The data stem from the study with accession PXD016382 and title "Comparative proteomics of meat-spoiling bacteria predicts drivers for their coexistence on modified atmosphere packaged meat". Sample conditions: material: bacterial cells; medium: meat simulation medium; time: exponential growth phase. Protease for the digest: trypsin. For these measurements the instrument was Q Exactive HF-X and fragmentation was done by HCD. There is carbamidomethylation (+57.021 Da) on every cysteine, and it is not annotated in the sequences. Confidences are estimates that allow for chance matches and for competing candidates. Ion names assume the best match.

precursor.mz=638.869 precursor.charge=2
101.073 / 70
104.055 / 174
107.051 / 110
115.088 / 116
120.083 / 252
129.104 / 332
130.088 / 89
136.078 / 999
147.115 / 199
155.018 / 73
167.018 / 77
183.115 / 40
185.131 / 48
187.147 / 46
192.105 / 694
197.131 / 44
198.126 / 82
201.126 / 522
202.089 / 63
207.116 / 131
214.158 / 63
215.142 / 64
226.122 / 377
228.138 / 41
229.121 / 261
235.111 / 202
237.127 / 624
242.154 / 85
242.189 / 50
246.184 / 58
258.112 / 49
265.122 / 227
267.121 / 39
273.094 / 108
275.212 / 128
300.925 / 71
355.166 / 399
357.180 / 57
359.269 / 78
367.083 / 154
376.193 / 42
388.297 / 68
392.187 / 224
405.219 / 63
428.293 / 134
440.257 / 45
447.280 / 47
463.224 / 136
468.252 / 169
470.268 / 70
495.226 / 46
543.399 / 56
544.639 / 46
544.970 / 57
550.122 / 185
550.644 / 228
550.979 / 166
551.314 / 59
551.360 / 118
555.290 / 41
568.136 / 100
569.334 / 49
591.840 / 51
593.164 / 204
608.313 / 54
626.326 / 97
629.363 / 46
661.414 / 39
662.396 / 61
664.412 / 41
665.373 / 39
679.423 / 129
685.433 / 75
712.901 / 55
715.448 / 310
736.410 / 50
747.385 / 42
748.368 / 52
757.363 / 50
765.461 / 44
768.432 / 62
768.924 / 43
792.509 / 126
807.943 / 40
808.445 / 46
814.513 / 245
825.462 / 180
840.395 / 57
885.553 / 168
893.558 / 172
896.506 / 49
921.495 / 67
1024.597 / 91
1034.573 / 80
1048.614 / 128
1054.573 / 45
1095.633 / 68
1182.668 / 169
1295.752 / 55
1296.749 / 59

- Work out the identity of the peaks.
  147.115 y1 +K, 246.184 y2 +V, 359.269 y3 +L, 543.399 y5 +AI, 715.448 y7 +GD, 814.513 y8 +V, 885.553 y9 +A, 1048.614 y10 +Y, 229.121 b2 +DI, 392.187 b3 +Y, 463.224 b4 +A, 129.104 y1-H2O, 130.088 y1-NH3, 201.126 a2, 228.138 AVG internal, 357.180 GDAI internal, 136.078 immonium Y

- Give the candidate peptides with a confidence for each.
  DIYAVGDAILVK [near certain, 99%]

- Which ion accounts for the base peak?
  For m/z 136.078, the assignment is immonium Y: the immonium ion of tyrosine.

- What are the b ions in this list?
  b2, b3 and b4.

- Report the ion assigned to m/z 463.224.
  mz=463.224; ion=b4; description=the first 4 residues (DIYA), charge 1+

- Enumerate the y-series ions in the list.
  y1, y2, y3, y5, y7, y8, y9 and y10.